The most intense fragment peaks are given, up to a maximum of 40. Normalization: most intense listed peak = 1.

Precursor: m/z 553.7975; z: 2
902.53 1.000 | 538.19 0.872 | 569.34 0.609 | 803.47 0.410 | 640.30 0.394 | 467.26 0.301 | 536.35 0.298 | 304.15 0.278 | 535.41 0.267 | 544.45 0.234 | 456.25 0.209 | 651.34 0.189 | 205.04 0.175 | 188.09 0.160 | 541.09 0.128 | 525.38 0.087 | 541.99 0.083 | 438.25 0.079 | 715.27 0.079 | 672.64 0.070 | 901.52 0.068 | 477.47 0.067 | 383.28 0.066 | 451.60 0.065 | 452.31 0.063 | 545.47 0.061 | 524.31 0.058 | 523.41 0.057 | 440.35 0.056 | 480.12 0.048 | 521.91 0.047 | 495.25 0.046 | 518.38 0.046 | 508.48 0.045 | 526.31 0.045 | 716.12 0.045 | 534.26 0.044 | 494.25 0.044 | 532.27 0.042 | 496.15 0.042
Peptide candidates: {"IGGEVIAYVW": "confident, 99%"}
Chemical formula: C54H79N11O14 | Error: -0.3 ppm | Matched intensity: 67% | Bonds covered: 5 of 9 | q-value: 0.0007 | Stretches of unproven order: I1-V5
Marked peaks:
188.09	y(1)-NH3
205.04	y(1)
304.15	y(2)
438.25	b(5)-H2O
456.25	b(5)
467.26	y(3)
538.19	y(4)
569.34	b(6)
640.30	b(7)
651.34	y(5)
803.47	b(8)
902.53	b(9)

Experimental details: Digestion was done with trypsin. Instrument = LTQ Orbitrap Velos; fragmentation = CID. Fragments were measured at unit resolution, so match them within 0.5 m/z.